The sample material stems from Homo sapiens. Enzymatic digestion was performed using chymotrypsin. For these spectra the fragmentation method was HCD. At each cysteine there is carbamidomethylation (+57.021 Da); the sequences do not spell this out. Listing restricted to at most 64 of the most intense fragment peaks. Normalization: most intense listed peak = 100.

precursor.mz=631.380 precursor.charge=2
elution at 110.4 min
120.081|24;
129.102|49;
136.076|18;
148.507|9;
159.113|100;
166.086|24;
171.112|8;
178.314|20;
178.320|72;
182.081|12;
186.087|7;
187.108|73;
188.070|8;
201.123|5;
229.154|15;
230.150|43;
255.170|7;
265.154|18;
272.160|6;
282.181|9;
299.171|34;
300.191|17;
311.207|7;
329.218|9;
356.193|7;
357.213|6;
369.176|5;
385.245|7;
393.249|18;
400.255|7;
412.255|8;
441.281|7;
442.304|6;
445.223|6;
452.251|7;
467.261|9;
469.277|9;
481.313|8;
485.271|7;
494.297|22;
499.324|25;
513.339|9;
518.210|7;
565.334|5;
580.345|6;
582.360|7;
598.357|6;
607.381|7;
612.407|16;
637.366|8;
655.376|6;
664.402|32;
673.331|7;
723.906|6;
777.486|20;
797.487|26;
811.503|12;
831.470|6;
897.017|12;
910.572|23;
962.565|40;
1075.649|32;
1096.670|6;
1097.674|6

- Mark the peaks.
  y1 +F at 166.086, y2 +V at 265.154, y3 +K at 393.249, y4 +T at 494.297, y5 +I at 607.381, y6 +G at 664.402, y7 +L at 777.486, y9 +GQ at 962.565, y10 +L at 1075.649, b2 +SV at 187.108, b3 +L at 300.191, b4 +G at 357.213, b5 +Q at 485.271, b6 +L at 598.357, b7 +G at 655.376, b11 at 1096.670, b3-18 at 282.181, b5-18 at 467.261, b6-18 at 580.345, b7-18 at 637.366, a2 at 159.113, a4 at 329.218, int(LG) at 171.112, int(GQ) at 186.087, int(TK) at 230.150, int(GIT) at 272.160, int(LGQ) at 299.171, int(GQLG) at 356.193, int(LGIT) at 385.245, int(GITK) at 400.255, int(LGQL) at 412.255, int(ITKV) at 442.304, imm F at 120.081, b11 13C at 1097.674

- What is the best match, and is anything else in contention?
  SVLGQLGITKVF
Match probability: 99%
Close rivals: none found

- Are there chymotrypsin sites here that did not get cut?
  After L3 and L6; 2 in total.